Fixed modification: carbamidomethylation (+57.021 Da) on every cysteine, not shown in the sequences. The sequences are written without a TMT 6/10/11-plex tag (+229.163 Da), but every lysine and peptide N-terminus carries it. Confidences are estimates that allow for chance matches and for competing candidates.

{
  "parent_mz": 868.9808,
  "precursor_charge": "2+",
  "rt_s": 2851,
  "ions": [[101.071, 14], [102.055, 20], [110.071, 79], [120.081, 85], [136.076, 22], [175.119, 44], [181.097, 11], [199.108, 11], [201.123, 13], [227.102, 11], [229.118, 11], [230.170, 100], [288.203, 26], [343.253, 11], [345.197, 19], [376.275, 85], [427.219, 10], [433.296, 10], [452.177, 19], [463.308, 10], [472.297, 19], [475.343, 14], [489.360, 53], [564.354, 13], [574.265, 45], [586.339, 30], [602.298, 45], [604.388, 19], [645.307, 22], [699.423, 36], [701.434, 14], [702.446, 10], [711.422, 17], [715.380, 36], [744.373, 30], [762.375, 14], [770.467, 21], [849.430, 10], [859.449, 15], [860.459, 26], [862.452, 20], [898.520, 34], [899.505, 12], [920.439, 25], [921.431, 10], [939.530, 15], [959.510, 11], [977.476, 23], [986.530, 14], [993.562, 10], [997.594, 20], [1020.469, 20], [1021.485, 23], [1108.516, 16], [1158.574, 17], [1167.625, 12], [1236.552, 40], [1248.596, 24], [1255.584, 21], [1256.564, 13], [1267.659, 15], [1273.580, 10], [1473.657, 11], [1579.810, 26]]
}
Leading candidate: DNDAVFEIDIK (confident)
Modified residues: only the fixed ones
Mass error: +4.2 ppm
Share of listed intensity explained: 34%
Bond coverage: 7 of 10
Observed mass: 1735.947 Da
Stretches of unproven order: N2-D3, F6-I8
Fragment annotation: 102.055 -> immonium E, 120.081 -> immonium F, 230.170 -> cleaved tag, 345.197 -> b1, 376.275 -> y1, 489.360 -> y2, 574.265 -> b3, 604.388 -> y3, 645.307 -> b4, 744.373 -> b5, 860.459 -> prec-NH3(2+), 1248.596 -> b9
Apparently also in the isolation window: GEADLFDSGDIFSTGTGSQSVER, charge 3, m/z 868.75; its peaks: 175.119 -> y1, 602.298 -> b4, 715.380 -> b5, 762.375 -> y7, 862.452 -> b6, 920.439 -> y9, 977.476 -> b7, 1021.485 -> y10, 1108.516 -> y11, 1236.552 -> b10, 1255.584 -> y12

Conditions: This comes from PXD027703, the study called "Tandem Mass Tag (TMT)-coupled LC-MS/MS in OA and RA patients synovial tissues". Source species: Homo sapiens. Proteins were digested with trypsin. MS2 spectra: HCD, acquired on Q Exactive.